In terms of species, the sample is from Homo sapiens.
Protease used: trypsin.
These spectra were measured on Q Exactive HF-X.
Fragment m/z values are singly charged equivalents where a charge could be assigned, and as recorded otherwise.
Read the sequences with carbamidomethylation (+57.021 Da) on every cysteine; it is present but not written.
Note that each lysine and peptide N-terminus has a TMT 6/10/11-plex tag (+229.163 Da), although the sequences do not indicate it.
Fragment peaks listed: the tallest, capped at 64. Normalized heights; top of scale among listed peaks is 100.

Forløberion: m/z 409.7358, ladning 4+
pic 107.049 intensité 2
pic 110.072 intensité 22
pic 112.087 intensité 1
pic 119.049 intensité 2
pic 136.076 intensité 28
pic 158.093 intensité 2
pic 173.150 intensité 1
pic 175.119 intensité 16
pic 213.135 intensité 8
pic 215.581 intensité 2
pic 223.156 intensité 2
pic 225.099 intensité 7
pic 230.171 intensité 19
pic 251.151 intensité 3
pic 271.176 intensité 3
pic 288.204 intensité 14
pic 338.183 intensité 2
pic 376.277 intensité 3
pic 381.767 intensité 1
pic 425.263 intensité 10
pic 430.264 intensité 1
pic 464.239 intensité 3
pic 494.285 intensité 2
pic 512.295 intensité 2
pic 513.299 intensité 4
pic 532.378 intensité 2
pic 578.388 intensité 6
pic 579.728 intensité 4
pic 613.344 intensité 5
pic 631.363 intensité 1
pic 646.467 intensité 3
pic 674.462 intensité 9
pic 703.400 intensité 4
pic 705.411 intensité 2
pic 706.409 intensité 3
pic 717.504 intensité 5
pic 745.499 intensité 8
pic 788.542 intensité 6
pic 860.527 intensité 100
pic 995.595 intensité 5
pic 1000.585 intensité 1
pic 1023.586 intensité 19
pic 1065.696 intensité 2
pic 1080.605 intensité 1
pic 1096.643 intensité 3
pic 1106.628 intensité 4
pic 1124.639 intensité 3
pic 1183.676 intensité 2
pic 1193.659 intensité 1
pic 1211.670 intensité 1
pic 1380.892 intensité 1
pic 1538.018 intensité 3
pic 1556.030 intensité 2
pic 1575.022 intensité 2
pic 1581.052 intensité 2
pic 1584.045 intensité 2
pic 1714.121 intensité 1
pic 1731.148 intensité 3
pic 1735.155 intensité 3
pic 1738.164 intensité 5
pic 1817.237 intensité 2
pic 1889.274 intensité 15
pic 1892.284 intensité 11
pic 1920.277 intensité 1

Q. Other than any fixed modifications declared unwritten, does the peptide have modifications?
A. None.

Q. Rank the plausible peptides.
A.
* SKADYTSHLR (99%)

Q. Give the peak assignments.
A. 860.527 is b4, 136.076 is Y immonium, 110.072 is H immonium, 230.171 is intact tag, 1023.586 is b5, 175.119 is y1, 288.204 is y2, 425.263 is y3, 674.462 is b2, 745.499 is b3, 213.135 is y3^2, 225.099 is int SH, 613.344 is y5, 717.504 is a3, 995.595 is a5, 1106.628 is b6-18, 271.176 is y2-17, 1096.643 is a6, 251.151 is int HL, 646.467 is a2, 1124.639 is b6, 512.295 is y4, 338.183 is int SHL, 494.285 is y4-18, 223.156 is int HL-28, 158.093 is y1-17, 1183.676 is a7, 1211.670 is b7, 112.087 is R-17 immonium, 1193.659 is b7-18

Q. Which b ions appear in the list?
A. b2, b3, b4, b5, b6 and b7.

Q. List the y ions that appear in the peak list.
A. y1, y2, y3, y4 and y5.

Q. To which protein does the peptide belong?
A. Stalled ribosome sensor GCN1 (GCN1, Q92616), residues 2182 to 2191.